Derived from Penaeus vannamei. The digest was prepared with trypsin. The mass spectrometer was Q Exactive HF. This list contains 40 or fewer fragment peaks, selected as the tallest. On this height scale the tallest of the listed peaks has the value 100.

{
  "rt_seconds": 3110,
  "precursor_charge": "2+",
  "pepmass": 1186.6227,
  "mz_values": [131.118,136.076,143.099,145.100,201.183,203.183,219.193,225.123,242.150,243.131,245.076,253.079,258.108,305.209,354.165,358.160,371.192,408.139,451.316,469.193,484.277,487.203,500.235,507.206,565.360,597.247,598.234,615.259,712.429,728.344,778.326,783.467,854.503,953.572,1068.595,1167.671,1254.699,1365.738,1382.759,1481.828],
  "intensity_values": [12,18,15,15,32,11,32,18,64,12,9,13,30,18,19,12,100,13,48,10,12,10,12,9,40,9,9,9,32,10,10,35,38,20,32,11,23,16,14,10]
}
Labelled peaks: y1 at 451.316 | y2 at 565.360 | y3 at 712.429 | y4 at 783.467 | y5 at 854.503 | y6 at 953.572 | y7 at 1068.595 | y8 at 1167.671 | y9 at 1254.699 | y10 at 1382.759 | y11 at 1481.828 | b2 at 242.150 | b3 at 371.192 | b4 at 484.277 | b6 at 728.344 | y10-NH3 at 1365.738 | b2-NH3 at 225.123 | b3-NH3 at 354.165 | int ED at 245.076 | int QE at 258.108 | int IED at 358.160 | int EDY at 408.139 | int EIED at 487.203 | int QEIE at 500.235 | int EDYV at 507.206 | imm. Y at 136.076
Candidates, best first:
1) IQEIEDYVQSVDVAAFNK(itraq8), probability 99%
Modified residues: an iTRAQ 8-plex tag on K18
Elemental formula: C99[13C]7H166N25[15N]O35
Calculated mass: 2371.2214 Da
Precursor error: +4.0 ppm
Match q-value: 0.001
Protein match: Elongation factor 1-delta protein (C7M84_015318, A0A3R7LWV0)
Residues: 329-346
Organism: Penaeus vannamei
Observed mass: 2371.231 Da